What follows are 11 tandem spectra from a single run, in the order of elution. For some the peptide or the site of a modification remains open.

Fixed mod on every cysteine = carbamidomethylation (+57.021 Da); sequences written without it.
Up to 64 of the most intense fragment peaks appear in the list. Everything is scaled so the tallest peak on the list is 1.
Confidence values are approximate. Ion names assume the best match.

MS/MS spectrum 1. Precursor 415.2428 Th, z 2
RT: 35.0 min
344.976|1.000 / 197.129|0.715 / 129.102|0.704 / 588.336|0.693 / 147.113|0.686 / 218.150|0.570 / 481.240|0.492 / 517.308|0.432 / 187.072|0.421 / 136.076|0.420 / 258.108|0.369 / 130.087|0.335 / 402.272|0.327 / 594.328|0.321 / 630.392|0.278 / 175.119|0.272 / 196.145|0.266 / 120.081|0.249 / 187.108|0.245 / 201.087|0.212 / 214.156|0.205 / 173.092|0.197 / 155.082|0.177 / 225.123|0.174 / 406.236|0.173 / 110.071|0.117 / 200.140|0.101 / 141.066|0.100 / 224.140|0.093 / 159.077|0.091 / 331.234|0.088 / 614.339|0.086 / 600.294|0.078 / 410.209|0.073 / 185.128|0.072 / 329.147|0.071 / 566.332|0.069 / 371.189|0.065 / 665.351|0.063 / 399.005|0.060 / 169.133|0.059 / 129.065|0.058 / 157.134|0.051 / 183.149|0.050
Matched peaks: y1 147.113, y2 218.150, y3 331.234, y4 402.272, y6 588.336, y1-H2O 129.102, y1-NH3 130.087, y2-H2O 200.140, b2-H2O 224.140, b2-NH3 225.123, b5-H2O 481.240, b6-H2O 594.328, a2 214.156, parent-H2O(2+) 406.236, internal-GEA 258.108
Assignment: QLGEALAK 95%
Modifications: none; Bond coverage: 5 of 7; Protein: HMA domain-containing protein (A0A3Q7ER36); Species: Solanum lycopersicum

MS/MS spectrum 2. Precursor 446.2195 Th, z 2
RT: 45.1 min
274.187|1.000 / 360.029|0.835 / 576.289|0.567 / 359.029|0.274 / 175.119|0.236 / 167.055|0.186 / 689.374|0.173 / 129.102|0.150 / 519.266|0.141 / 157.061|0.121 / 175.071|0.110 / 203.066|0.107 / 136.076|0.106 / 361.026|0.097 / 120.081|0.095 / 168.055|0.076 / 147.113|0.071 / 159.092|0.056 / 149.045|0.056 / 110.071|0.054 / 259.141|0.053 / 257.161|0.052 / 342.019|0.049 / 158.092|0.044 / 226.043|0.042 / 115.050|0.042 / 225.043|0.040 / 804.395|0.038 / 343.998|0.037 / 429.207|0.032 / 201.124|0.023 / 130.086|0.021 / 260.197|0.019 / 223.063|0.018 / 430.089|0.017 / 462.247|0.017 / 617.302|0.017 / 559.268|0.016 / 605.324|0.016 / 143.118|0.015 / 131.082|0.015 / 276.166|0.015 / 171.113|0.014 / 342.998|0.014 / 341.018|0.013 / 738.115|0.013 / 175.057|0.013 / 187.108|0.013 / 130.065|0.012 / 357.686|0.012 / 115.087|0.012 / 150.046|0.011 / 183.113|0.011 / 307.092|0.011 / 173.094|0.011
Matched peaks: y1 175.119, y3 462.247, y4 519.266, y1-NH3 158.092, imm(W) 159.092
Assignment: KEDGTWR 35%

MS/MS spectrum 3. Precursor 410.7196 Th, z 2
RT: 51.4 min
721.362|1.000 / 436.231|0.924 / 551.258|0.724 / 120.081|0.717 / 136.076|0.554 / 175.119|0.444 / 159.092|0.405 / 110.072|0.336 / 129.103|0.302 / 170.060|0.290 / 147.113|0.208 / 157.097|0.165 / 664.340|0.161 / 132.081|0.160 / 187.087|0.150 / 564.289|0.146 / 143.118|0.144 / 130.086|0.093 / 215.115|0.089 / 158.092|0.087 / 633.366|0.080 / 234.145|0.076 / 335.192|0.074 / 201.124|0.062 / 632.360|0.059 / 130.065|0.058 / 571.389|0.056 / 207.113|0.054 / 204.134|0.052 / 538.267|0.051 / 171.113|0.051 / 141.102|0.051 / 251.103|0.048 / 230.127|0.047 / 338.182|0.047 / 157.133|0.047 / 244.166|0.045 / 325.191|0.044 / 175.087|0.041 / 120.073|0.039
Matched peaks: y1 175.119, y6 664.340, y7 721.362, b2 157.097, y1-NH3 158.092, a2 129.103, imm(F) 120.081
Assignment: VGDFGVAR 45%

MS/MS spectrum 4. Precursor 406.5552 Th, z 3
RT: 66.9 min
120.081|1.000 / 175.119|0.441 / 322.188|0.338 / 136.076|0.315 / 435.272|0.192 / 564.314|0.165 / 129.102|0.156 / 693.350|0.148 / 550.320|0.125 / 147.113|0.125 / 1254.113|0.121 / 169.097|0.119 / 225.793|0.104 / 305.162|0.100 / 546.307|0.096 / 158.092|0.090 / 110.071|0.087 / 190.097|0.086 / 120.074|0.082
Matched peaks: y1 175.119, y2 322.188, y3 435.272, y4 564.314, y1-NH3 158.092, y2-NH3 305.162, y4-H2O 546.307, internal-PA 169.097, imm(F) 120.081
Assignment: DKPAIEEIFR 98%
Modifications: none; Bond coverage: 4 of 9; Protein: UDP-glucose 4-epimerase (LOC101254509, A0A3Q7HUH9); Species: Solanum lycopersicum

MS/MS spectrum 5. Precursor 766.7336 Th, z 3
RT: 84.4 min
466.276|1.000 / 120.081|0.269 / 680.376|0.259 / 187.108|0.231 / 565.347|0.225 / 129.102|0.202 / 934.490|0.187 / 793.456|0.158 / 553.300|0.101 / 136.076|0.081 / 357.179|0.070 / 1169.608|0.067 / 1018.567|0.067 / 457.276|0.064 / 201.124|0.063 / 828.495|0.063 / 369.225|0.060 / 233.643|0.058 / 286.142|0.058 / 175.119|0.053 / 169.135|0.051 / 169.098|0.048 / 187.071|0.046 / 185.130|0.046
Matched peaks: nothing assigned
Assignment: unknown

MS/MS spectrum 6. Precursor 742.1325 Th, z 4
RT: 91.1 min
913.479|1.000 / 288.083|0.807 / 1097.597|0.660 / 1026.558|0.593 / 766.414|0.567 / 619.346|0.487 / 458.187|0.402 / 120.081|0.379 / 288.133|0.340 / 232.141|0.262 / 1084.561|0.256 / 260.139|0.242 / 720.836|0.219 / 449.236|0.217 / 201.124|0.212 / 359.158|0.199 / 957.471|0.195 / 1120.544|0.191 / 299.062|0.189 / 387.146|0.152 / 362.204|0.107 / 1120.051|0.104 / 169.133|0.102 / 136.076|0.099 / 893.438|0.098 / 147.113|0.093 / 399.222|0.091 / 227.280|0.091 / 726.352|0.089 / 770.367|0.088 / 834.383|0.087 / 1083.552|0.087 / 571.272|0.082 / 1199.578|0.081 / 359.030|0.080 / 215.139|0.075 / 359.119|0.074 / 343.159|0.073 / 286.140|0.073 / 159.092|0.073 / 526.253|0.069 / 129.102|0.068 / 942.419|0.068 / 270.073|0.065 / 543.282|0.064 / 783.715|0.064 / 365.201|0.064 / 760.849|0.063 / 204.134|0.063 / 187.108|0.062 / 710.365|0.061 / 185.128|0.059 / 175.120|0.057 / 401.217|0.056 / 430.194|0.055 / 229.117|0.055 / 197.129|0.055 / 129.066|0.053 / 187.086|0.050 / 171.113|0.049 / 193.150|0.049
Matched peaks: nothing assigned
Assignment: no reliable match

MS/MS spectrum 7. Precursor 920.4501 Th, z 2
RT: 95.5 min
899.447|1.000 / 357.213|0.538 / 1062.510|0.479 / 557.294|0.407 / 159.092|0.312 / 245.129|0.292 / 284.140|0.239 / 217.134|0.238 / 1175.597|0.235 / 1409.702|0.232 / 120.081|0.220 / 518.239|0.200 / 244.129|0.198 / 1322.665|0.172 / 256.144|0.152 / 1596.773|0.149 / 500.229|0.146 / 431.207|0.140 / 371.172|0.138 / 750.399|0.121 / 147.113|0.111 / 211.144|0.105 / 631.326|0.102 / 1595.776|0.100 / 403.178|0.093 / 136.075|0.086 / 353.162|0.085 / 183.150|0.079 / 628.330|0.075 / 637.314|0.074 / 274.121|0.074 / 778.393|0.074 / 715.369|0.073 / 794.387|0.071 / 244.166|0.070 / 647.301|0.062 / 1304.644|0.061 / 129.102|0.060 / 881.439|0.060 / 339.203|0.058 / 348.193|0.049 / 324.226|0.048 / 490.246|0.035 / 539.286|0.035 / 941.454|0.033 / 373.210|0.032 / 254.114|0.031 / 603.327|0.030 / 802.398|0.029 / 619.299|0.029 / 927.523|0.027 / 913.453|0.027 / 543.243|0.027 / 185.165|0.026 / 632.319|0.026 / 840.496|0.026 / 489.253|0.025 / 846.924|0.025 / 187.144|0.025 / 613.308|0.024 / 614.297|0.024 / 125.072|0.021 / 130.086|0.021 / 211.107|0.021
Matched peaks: nothing assigned
Assignment: not identified

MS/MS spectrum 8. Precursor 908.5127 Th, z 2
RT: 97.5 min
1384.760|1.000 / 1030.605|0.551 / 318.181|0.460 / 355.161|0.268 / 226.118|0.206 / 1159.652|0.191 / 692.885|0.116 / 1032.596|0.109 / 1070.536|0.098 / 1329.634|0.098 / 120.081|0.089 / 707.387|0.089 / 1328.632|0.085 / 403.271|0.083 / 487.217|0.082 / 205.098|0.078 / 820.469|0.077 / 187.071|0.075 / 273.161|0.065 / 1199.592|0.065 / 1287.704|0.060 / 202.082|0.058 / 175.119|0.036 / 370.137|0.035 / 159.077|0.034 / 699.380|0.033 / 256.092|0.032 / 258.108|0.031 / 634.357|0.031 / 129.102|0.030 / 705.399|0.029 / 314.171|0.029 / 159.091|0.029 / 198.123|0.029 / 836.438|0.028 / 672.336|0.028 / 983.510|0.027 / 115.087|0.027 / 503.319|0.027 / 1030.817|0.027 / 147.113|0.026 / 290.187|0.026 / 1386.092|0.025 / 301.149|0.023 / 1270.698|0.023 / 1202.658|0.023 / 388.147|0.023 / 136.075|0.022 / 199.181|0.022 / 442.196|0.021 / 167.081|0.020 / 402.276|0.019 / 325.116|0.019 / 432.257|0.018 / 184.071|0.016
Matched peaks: nothing assigned
Assignment: no confident match

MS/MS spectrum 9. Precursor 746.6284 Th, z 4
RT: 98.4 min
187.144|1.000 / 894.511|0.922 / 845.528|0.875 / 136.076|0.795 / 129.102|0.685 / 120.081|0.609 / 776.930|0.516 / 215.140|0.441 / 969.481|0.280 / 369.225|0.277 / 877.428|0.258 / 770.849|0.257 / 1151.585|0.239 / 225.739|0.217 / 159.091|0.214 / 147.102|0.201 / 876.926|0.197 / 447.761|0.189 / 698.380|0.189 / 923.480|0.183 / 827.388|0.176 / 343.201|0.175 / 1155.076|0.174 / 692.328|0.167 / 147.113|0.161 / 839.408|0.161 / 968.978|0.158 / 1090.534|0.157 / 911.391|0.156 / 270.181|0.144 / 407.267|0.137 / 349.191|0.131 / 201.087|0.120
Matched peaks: y3 369.225, y13(2+) 770.849, y14(2+) 827.388, y15(2+) 876.926, y17(2+) 968.978, b2 215.140, b3 343.201, a2 187.144, imm(Y) 136.076, y15(2+) isotope 877.428, y17(2+) isotope 969.481
Assignment: TLQAVYELEALVLTGHCSEKDQEPPR 90%
Modifications: only the fixed ones; Bond coverage: 7 of 25; Protein: UDP-glucose:glycoprotein glucosyltransferase (A0A3Q7EQ66); Species: Solanum lycopersicum

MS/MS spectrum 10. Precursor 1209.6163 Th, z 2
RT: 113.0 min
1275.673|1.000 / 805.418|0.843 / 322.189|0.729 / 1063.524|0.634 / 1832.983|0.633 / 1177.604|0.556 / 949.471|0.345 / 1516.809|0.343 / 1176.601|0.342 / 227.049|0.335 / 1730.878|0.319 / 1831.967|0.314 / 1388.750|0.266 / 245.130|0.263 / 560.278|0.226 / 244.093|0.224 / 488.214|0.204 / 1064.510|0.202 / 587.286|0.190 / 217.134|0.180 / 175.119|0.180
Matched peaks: nothing assigned
Assignment: none found

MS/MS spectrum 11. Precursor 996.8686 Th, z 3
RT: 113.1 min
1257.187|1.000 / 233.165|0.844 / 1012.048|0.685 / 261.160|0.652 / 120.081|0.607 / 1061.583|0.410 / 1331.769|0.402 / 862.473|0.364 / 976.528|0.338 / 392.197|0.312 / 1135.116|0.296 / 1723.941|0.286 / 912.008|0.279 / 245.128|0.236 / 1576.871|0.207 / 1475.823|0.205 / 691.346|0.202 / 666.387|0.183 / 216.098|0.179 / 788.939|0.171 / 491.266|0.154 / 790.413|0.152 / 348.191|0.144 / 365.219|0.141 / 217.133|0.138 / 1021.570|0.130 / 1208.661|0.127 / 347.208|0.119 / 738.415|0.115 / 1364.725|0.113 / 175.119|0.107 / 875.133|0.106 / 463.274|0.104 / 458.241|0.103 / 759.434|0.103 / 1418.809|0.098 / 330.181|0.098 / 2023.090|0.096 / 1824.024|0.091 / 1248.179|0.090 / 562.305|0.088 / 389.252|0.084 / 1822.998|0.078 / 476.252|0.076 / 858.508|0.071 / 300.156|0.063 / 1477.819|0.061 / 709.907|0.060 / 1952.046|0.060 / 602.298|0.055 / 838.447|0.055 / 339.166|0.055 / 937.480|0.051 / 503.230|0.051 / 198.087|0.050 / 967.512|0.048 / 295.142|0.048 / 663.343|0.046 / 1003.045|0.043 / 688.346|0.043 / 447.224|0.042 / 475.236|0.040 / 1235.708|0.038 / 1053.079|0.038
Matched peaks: nothing assigned
Assignment: no reliable match

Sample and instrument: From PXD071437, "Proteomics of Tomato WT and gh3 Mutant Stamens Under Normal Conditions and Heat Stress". The sample was prepared from Solanum lycopersicum. Proteomes of tomato Micro-Tom wild type and gh3 mutant stamens are compared. Stamens from 10 mm buds were sampled under normal conditions and after 5 days of heat stress. The design tests genotype and heat effects. Sample conditions: strain: Micro-Tom; material: stamens from 10 mm floral buds. The peptides come from proteins digested with trypsin. MS used: Q Exactive.